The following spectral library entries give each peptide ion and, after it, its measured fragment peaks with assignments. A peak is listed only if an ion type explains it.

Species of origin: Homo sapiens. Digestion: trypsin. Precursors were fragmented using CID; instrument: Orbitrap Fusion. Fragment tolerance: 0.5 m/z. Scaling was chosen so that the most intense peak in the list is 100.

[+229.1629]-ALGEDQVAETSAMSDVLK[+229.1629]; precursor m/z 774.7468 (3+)
376.3	71	y1
377.3	8	y1 isotope
489.3	49	y2
490.3	9	y2 isotope
588.4	8	y3
589.4	2	y3 isotope
600.3	3	b4
656.9	8	b11-18^2+
692.5	48	b12-18^2+
701.4	19	b12^2+
703.5	12	y4
704.3	3	y4 isotope
758.0	5	b13-18^2+
790.5	9	y5
791.5	5	y5 isotope
810.6	11	b14^2+
859.2	8	b15-18^2+
868.0	13	b15^2+
903.6	4	y6-18
917.7	85	b16^2+
921.5	6	y6
922.5	4	y6 isotope
942.5	8	b7
943.4	4	b7 isotope
974.2	100	b17^2+
1013.6	5	b8
1014.5	3	b8 isotope
1142.6	7	b9
1532.8	3	b13
ID confidence: confident

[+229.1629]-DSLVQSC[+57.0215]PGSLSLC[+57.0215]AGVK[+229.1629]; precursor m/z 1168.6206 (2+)
345.2	6	b1
376.3	21	y1
404.2	5	a2
432.3	8	b2
517.4	5	a3
532.4	19	y3
545.3	27	b3
603.4	7	y4
616.4	5	a4
644.4	39	b4
763.4	15	y5
764.4	5	y5 isotope
772.4	34	b5
773.5	6	b5 isotope
859.5	20	b6
876.5	19	y6
963.6	36	y7
964.7	6	y7 isotope
991.5	13	a7
1001.5	21	b7-18
1019.6	55	b7
1020.5	5	b7 isotope
1076.6	16	y8
1159.6	15	parent-18^2+
1220.7	4	y10
1260.5	9	b10
1299.7	9	y11-18
1317.8	100	y11
1318.8	18	y11 isotope
1355.7	10	b11-18
1373.7	22	b11
1442.6	4	b12-18
1460.8	10	b12 or y12-17
1477.9	35	y12
1479.0	5	y12 isotope
1555.9	8	b13-18
1564.9	43	y13
1565.8	7	y13 isotope
1573.8	8	b13
1676.0	12	y14-17
1676.8	5	y14-17 isotope
1693.0	48	y14
1693.9	10	y14 isotope
1733.8	11	b14
1792.0	14	y15
1792.9	7	y15 isotope
1804.9	13	b15
1862.0	5	b16
1961.0	15	b17
1961.9	6	b17 isotope
1992.1	9	y17
ID confidence: confident

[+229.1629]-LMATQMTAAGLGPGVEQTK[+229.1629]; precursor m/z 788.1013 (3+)
376.3	29	y1
477.4	16	y2
494.3	59	y7^2+
522.9	60	y8^2+
574.9	64	b9^2+
579.5	10	y9^2+
603.4	99	b10^2+
605.4	18	y3
660.0	80	b11^2+
679.1	12	y12^2+
688.3	98	b12^2+
734.4	70	y4
774.5	26	b5
815.0	41	b15^2+
833.5	26	y5
879.7	10	b16^2+
905.6	13	b6
943.4	16	b17^2+
987.6	100	y7
988.7	31	y7 isotope
994.1	55	b18^2+
1006.7	9	b7
1044.6	59	y8
1045.6	13	y8 isotope
1148.7	10	b9
1318.7	25	b11
1375.8	36	b12
1376.7	12	b12 isotope
ID confidence: confident